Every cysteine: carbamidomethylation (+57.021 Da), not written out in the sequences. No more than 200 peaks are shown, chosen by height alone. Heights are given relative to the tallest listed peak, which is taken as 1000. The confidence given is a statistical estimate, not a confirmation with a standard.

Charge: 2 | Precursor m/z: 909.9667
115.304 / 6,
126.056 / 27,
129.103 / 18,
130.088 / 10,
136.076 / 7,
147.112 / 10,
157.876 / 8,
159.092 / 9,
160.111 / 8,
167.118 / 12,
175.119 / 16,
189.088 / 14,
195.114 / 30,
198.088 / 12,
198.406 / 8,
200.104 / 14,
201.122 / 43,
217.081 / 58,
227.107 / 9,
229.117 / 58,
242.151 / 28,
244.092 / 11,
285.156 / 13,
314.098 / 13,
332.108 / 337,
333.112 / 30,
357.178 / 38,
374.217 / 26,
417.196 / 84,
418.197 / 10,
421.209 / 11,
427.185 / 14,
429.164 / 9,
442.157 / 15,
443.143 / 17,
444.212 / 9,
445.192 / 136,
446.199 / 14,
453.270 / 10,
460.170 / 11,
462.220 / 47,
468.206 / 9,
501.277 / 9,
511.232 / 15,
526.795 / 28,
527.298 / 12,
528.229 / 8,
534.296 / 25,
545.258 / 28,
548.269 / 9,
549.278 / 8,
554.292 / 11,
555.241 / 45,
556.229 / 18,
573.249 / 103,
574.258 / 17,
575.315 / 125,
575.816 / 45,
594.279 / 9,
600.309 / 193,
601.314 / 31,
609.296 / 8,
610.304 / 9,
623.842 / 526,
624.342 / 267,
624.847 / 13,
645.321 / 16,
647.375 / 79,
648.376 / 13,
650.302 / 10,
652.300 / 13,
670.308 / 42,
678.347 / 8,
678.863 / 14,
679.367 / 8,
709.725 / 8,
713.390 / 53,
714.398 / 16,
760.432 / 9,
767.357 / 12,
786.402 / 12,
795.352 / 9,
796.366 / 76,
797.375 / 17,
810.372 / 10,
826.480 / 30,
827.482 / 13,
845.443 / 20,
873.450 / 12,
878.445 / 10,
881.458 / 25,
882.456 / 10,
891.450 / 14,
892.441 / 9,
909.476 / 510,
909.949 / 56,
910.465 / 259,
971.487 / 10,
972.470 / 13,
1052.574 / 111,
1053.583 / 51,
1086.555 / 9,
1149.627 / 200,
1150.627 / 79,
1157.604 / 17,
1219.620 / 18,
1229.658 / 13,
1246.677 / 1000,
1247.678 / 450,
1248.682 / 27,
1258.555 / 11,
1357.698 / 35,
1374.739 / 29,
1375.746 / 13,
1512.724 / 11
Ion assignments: 167.118 = internal-PP-CO, 175.119 = y1, 189.088 = a2, 195.114 = internal-PP, 200.104 = internal-AQ, 201.122 = internal-DL-CO, 217.081 = b2, 229.117 = internal-DL, 242.151 = internal-LQ, 314.098 = b3-H2O, 332.108 = b3, 333.112 = b3 isotope, 357.178 = internal-DLQ, 374.217 = y3, 417.196 = a4, 418.197 = a4 isotope, 421.209 = internal-PPPE, 427.185 = b4-H2O, 445.192 = b4, 446.199 = b4 isotope, 453.270 = internal-PEII, 526.795 = y9²⁺, 527.298 = y9²⁺ isotope, 534.296 = internal-PPPEI, 545.258 = a5, 555.241 = b5-H2O, 556.229 = b5-NH3, 573.249 = b5, 574.258 = b5 isotope, 575.315 = y10²⁺, 575.816 = y10²⁺ isotope, 600.309 = y5, 601.314 = y5 isotope, 623.842 = y11²⁺, 624.342 = y11²⁺ isotope, 624.847 = y11²⁺ 2nd isotope, 647.375 = internal-PPPEII, 648.376 = internal-PPPEII isotope, 652.300 = b6-H2O, 670.308 = b6, 678.863 = y12-H2O²⁺, 679.367 = internal-PEIIPE, 713.390 = y6, 714.398 = y6 isotope, 767.357 = b7, 826.480 = y7, 827.482 = y7 isotope, 1052.574 = y9, 1053.583 = y9 isotope, 1149.627 = y10, 1150.627 = y10 isotope, 1219.620 = b11, 1229.658 = y11-NH3, 1246.677 = y11, 1247.678 = y11 isotope, 1248.682 = y11 2nd isotope, 1357.698 = y12-NH3, 1374.739 = y12, 1375.746 = y12 isotope
Candidate sequences:
1. SEDLQPPPEIIPEAQR [secure, 99%]
Modifications: none; Calculated monoisotopic mass: 1817.9159 Da; Intensity explained: 76%; Residues whose order the peaks leave open: S1-E2, P8-E9, P12-E13, A14-Q15

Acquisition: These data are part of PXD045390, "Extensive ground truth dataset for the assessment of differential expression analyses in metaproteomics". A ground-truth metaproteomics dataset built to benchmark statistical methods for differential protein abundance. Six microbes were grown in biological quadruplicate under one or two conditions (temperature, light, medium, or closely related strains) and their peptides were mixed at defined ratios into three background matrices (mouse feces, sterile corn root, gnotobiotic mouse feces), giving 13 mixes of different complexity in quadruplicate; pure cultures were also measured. Digestion enzyme: trypsin. Instrument: Orbitrap Exploris 480 (fragmentation by HCD).